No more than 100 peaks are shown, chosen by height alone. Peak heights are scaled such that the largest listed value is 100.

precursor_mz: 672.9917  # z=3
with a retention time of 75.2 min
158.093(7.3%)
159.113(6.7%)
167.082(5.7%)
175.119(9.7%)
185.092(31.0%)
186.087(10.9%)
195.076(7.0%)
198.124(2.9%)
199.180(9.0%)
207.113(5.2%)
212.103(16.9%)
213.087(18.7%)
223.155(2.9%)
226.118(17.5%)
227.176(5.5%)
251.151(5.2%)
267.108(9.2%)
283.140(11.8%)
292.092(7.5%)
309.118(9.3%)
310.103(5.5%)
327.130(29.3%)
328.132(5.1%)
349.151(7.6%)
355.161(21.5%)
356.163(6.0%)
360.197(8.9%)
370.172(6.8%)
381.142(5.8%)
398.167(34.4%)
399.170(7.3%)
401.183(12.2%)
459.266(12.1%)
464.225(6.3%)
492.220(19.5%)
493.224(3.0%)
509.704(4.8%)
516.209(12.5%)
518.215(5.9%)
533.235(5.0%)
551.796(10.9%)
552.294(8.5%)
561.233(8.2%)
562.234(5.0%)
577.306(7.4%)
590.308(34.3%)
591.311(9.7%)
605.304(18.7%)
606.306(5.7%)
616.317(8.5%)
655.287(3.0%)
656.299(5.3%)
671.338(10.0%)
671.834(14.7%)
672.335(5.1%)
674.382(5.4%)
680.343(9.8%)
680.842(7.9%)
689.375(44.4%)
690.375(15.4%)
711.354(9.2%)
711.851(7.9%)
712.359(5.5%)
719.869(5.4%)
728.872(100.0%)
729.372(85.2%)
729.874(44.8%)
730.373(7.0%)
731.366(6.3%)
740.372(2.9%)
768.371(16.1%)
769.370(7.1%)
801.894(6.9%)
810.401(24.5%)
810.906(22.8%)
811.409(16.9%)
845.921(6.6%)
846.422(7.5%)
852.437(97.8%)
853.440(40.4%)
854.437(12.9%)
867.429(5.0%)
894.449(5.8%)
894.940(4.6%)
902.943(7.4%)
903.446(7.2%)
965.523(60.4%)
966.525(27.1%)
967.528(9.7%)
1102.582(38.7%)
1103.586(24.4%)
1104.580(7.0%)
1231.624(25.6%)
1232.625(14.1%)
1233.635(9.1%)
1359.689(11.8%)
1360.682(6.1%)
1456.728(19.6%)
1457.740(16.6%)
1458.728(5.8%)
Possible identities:
1. DPNAYPQEHLYVMVNAR [0.99]
PTMs: none
Molecular formula: C89H133N25O27S
Theoretical neutral mass: 2015.9523 Da
Share of listed intensity explained: 90%
Protein's organism: Rattus norvegicus
Precursor neutral mass: 2015.953 Da
Order not shown by the fragments: D1-P2, N15-A16
Peaks accounted for: 175.12 = y1, 360.20 = y3, 459.27 = y4, 590.31 = y5, 689.38 = y6, 852.44 = y7, 965.52 = y8, 1102.58 = y9, 551.80 = y9++, 1231.62 = y10, 616.32 = y10++, 1359.69 = y11, 680.34 = y11++, 1456.73 = y12, 728.87 = y12++, 810.40 = y13++, 845.92 = y14++, 902.94 = y15++, 213.09 = b2, 327.13 = b3, 398.17 = b4, 561.23 = b5, 158.09 = y1-NH3, 671.34 = y11-H2O++, 719.87 = y12-H2O++, 801.89 = y13-NH3++, 195.08 = b2-H2O, 309.12 = b3-H2O, 310.10 = b3-NH3, 381.14 = b4-NH3, 518.22 = b9-NH3++, 185.09 = a2, 370.17 = a4, 533.24 = a5, 186.09 = internal NA, 198.12 = internal PQ-CO, 212.10 = internal PN, 223.16 = internal HL-CO, 226.12 = internal PQ, 251.15 = internal HL, 267.11 = internal EH, 283.14 = internal PNA, 349.15 = internal NAY, 355.16 = internal PQE, 492.22 = internal PQEH, 605.30 = internal PQEHL, 768.37 = internal PQEHLY, 328.13 = b3 isotope, 356.16 = internal PQE isotope, 399.17 = b4 isotope, 493.22 = internal PQEH isotope, 552.29 = y9++ isotope, 562.23 = b5 isotope, 591.31 = y5 isotope, 606.31 = internal PQEHL isotope, 671.83 = y11-H2O++ isotope, 672.34 = y11-H2O++ 2nd isotope, 680.84 = y11++ isotope, 690.38 = y6 isotope, 729.37 = y12++ isotope, 729.87 = y12++ 2nd isotope, 730.37 = y12++ 3rd isotope, 769.37 = internal PQEHLY isotope, 810.91 = y13++ isotope, 811.41 = y13++ 2nd isotope, 846.42 = y14++ isotope, 853.44 = y7 isotope, 854.44 = y7 2nd isotope, 903.45 = y15++ isotope, 966.53 = y8 isotope, 967.53 = y8 2nd isotope, 1103.59 = y9 isotope, 1104.58 = y9 2nd isotope, 1232.63 = y10 isotope, 1233.64 = y10 2nd isotope, 1360.68 = y11 isotope, 1457.74 = y12 isotope

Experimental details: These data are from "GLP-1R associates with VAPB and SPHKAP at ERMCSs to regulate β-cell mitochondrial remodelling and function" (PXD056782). Sample source (organism): Rattus norvegicus. Proteolysis was carried out with trypsin. Instrument: Q Exactive, HCD.